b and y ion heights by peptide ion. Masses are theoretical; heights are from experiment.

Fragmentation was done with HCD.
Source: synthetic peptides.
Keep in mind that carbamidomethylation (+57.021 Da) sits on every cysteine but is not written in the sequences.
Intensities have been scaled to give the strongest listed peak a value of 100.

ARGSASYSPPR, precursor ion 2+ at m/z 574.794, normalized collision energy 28
#1 175.1190   31 y1
#2 228.1455   33 b2
#3 369.2245   39 y3
#4 456.2565   11 y4
#5 619.3198   11 y5
#6 693.3315   15 b7
#7 706.3519   23 y6
#8 780.3635   91 b8
#9 864.4210   8 y8
#10 921.4424   100 y9
#11 974.4690   10 b10

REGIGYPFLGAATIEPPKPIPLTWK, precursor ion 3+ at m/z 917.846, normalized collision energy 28
#1 147.1128   12 y1
#2 286.1510   2 b2
#3 333.1921   23 y2
#4 338.6743   1 b6++
#5 343.1725   1 b3
#6 387.2007   6 b7++
#7 434.2398   13 y3
#8 456.2565   3 b4
#9 460.7349   4 b8++
#10 491.8078   2 y8++
#11 513.2780   3 b5
#12 517.2769   9 b9++
#13 540.3342   5 y9++
#14 545.7877   28 b10++
#15 547.3239   1 y4
#16 581.3062   29 b11++
#17 588.8606   100 y10++
#18 616.8248   16 b12++
#19 644.3766   44 y5
#20 653.3819   6 y11++
#21 667.3486   17 b13++
#22 676.3413   33 b6
#23 709.9240   2 y12++
#24 723.8906   1 b14++
#25 757.4607   1 y6
#26 760.4478   5 y13++
#27 773.3940   1 b7
#28 788.4119   3 b15++
#29 795.9663   3 y14++
#30 831.4849   1 y15++
#31 854.5134   21 y7
#32 859.9956   1 y16++
#33 920.4625   17 b8
#34 982.6084   4 y8
#35 998.0386   1 b19++
#36 1033.5465   14 b9
#37 1038.5983   1 y19++
#38 1054.5806   5 b20++
#39 1079.6611   13 y9
#40 1090.5680   10 b10
#41 1161.6051   10 b11
#42 1176.7140   61 y10
#43 1210.1729   4 b23++
#44 1232.6422   11 b12
#45 1303.2125   1 b24++
#46 1305.7566   12 y11
#47 1333.6899   11 b13
#48 1418.8406   7 y12
#49 1446.7739   8 b14
#50 1519.8883   4 y13
#51 1575.8165   34 b15
#52 1590.9254   1 y14
#53 1661.9625   1 y15
#54 1672.8694   1 b16
#55 1718.9840   1 y16

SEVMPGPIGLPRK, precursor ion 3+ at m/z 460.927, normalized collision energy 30
#1 147.1128   2 y1
#2 217.0819   43 b2
#3 285.6897   1 y5++
#4 303.2139   1 y2
#5 316.1503   16 b3
#6 342.2318   1 y6++
#7 390.7581   27 y7++
#8 400.2667   8 y3
#9 419.2689   17 y8++
#10 447.1908   2 b4
#11 467.7953   100 y9++
#12 513.3508   4 y4
#13 533.3155   19 y10++
#14 570.3722   28 y5
#15 582.8497   2 y11++
#16 601.2650   3 b6
#17 683.4563   5 y6
#18 698.3178   1 b7
#19 780.5090   7 y7
#20 837.5305   12 y8
#21 934.5833   14 y9

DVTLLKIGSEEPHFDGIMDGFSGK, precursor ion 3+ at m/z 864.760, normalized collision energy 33
#1 147.1128   44 y1
#2 204.1343   56 y2
#3 215.1026   33 b2
#4 291.1663   51 y3
#5 316.1503   86 b3
#6 429.2344   66 b4
#7 495.2562   76 y5
#8 542.3184   33 b5
#9 610.2831   31 y6
#10 655.7953   29 y12++
#11 704.3217   28 y13++
#12 741.3236   18 y7
#13 783.4974   18 b7
#14 905.3911   57 y17++
#15 911.4291   38 y9
#16 961.9331   52 y18++
#17 1025.9806   41 y19++
#18 1026.4561   100 y10
#19 1407.6361   24 y13

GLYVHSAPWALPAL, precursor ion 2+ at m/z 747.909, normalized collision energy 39
#1 132.1019   5 y1
#2 171.1128   2 b2
#3 203.1390   21 y2
#4 300.1918   100 y3
#5 334.1761   20 b3
#6 413.2163   2 b8++
#7 413.2758   5 y4
#8 433.2445   5 b4
#9 506.2560   1 b9++
#10 541.7745   2 b10++
#11 570.3035   16 b5
#12 657.3355   20 b6
#13 682.3615   5 b13++
#14 728.3726   27 b7
#15 825.4254   3 b8
#16 1011.5047   8 b9
#17 1082.5417   13 b10
#18 1195.6259   4 b11

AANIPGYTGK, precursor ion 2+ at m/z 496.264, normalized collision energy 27
#1 143.0815   9 b2
#2 204.1343   1 y2
#3 257.1244   43 b3
#4 305.1819   5 y3
#5 311.6634   3 y6++
#6 370.2085   6 b4
#7 468.2453   2 y4
#8 525.2667   5 y5
#9 622.3195   100 y6
#10 735.4036   6 y7
#11 849.4465   11 y8
#12 920.4836   1 y9

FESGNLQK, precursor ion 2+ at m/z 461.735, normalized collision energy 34
#1 147.1128   40 y1
#2 275.1714   18 y2
#3 277.1183   31 b2
#4 388.2554   9 y3
#5 502.2984   4 y4
#6 559.3198   11 y5
#7 646.3519   100 y6
#8 775.3945   39 y7

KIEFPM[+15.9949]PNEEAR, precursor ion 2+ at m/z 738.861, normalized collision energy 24
#1 175.1190   5 y1
#2 242.1863   11 b2
#3 246.1561   25 y2
#4 371.2289   25 b3
#5 375.1987   4 y3
#6 480.2162   31 y8++
#7 518.2973   38 b4
#8 553.7504   13 y9++
#9 674.8137   6 y11++
#10 715.3369   28 y6
#11 762.3855   5 b6
#12 862.3723   6 y7
#13 959.4251   100 y8
#14 1106.4935   41 y9
#15 1231.5664   12 b10
#16 1235.5361   44 y10
#17 1348.6201   12 y11

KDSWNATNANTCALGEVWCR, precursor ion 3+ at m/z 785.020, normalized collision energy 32
#1 175.1190   10 y1
#2 335.1496   12 y2
#3 494.7278   3 b9++
#4 521.2289   29 y3
#5 602.2731   12 b11++
#6 620.2973   24 y4
#7 702.3206   9 b6
#8 749.3399   14 y5
#9 803.3682   5 b7
#10 806.3614   100 y6
#11 917.4112   4 b8
#12 919.4454   39 y7
#13 988.4483   5 b9
#14 990.4825   33 y8
#15 1102.4912   5 b10
#16 1150.5132   14 y9

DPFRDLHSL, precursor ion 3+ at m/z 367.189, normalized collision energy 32
#1 110.0706   100 immonium H
#2 132.1019   28 y1
#3 219.1339   28 y2
#4 356.1928   10 y3
#5 370.7061   8 y6++
#6 444.2403   14 y7++
#7 516.2565   24 b4
#8 631.2834   3 b5
#9 744.3675   3 b6

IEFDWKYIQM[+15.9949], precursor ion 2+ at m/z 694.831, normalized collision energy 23
#1 166.0532   35 y1
#2 243.1339   100 b2
#3 294.1118   30 y2
#4 390.2024   10 b3
#5 407.1959   6 y3
#6 442.7204   1 y6++
#7 491.7371   1 b7++
#8 500.2339   1 y7++
#9 505.2293   13 b4
#10 548.2791   1 b8++
#11 570.2592   8 y4
#12 573.7681   24 y8++
#13 612.3084   4 b9++
#14 638.2894   5 y9++
#15 691.3086   8 b5
#16 698.3542   18 y5
#17 819.4036   3 b6
#18 884.4335   18 y6
#19 982.4669   8 b7
#20 999.4604   18 y7
#21 1095.5509   19 b8
#22 1146.5288   55 y8
#23 1223.6095   16 b9
#24 1275.5714   6 y9

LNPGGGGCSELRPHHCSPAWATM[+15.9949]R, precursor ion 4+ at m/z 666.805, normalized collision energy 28
#1 175.1190   1 y1
#2 212.1047   2 y3++
#3 228.1343   28 b2
#4 340.6629   1 y5++
#5 423.2020   1 y3
#6 424.7078   6 y7++
#7 468.2238   1 y8++
#8 494.2391   3 y4
#9 579.2805   2 y14+++
#10 606.2704   4 b17+++
#11 616.7686   5 y10++
#12 662.3004   2 b19+++
#13 680.3185   3 y5
#14 724.3268   1 b20+++
#15 733.8245   1 y12++
#16 742.6631   4 y19+++
#17 751.3556   2 y6
#18 761.6703   9 y20+++
#19 780.6775   18 y21+++
#20 781.6884   7 b22+++
#21 813.0284   100 y22+++
#22 848.4083   7 y7
#23 851.0427   1 y23+++
#24 868.4171   1 y14++
#25 935.4404   3 y8
#26 976.4543   1 y16++
#27 1095.4711   1 y9
#28 1142.0018   1 y20++
#29 1170.5126   1 y21++

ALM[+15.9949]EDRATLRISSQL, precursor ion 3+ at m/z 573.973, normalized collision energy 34
#1 132.1019   67 y1
#2 185.1284   56 b2
#3 260.1605   3 y2
#4 332.1638   8 b3
#5 547.3086   8 y5
#6 572.8435   19 y10++
#7 587.3058   10 b10++
#8 630.3569   24 y11++
#9 643.8479   3 b11++
#10 687.3639   16 b12++
#11 694.8782   43 y12++
#12 730.8799   39 b13++
#13 768.3959   100 y13++
#14 794.9092   44 b14++
#15 824.9380   9 y14++
#16 917.5414   3 y8
#17 988.5786   6 y9